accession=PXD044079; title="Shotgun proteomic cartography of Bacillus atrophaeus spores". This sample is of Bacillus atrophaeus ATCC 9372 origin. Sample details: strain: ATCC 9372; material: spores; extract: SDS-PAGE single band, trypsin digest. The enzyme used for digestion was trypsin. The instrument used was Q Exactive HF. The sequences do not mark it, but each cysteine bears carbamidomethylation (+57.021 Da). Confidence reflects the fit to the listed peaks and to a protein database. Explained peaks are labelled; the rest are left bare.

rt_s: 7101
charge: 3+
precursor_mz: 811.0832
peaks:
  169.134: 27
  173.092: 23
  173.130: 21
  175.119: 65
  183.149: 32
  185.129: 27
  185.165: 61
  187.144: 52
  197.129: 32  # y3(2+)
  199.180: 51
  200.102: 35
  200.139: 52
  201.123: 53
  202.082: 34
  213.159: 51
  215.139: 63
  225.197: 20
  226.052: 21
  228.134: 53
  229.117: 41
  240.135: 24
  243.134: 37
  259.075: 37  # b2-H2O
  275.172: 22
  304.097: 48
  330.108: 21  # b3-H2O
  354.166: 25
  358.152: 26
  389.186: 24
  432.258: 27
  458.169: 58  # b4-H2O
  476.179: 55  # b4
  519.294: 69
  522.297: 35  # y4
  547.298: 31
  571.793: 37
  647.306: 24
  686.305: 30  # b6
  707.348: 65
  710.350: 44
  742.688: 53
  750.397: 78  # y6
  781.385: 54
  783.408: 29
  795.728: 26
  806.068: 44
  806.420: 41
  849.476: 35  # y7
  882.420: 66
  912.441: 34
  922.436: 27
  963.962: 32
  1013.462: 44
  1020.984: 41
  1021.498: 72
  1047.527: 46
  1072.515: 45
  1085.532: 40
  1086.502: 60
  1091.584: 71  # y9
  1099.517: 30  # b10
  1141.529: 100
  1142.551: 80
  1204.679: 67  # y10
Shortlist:
#1 EM[Oxidation]AQPIADNLQLELVDIEFVK | fairly confident
PTMs: oxidation on M2
Elemental formula: C108H175N25O36S
Error: -3.1 ppm
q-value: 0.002